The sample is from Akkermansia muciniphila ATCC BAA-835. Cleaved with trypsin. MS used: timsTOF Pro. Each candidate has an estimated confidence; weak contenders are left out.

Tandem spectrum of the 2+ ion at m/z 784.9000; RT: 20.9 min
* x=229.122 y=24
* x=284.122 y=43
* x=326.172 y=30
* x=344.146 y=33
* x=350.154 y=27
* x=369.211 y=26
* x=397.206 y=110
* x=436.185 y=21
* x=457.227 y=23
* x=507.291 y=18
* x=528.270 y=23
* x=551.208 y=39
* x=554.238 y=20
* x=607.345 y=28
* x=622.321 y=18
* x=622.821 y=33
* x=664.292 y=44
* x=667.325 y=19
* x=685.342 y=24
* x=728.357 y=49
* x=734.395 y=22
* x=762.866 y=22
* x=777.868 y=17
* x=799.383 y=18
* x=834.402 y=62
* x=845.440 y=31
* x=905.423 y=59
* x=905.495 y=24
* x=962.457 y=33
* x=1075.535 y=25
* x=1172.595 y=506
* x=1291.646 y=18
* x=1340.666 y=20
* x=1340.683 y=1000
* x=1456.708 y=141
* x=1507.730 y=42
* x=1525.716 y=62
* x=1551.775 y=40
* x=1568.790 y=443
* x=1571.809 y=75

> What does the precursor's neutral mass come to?
First m/z − 1.00728, then × 2: 1567.785 Da.

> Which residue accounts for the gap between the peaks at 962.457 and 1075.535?
Between the peaks lies a gap of 113.078, matching leucine or isoleucine (L/I), for which the residue mass is 113.084.

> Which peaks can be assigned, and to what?
436.185 y3 +EC[+57.0215]K
551.208 y4 +D
664.292 y5 +L
834.402 y7 +AV
962.457 y8 +Q
1075.535 y9 +L
1172.595 y10 +P
622.321 y11 2+ +A
1340.683 y12 +P
728.357 y13 2+ +D
229.122 b2 +ID
326.172 b3 +P
397.206 b4 +A
607.345 b6 +PL
905.495 b9 +QAV
369.211 a4
1568.790 prec
284.122 int DPA
457.227 int VLDE
507.291 int PAPLQ

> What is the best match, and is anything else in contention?
IDPAPLQAVLDEC[+57.0215]K
Match probability: 0.99
Runners-up: none in contention

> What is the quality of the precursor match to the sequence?
Theoretical m/z 784.9031; mass error -3.9 ppm.

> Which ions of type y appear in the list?
y3, y4, y5, y7, y8, y9, y10, y11, y12 and y13.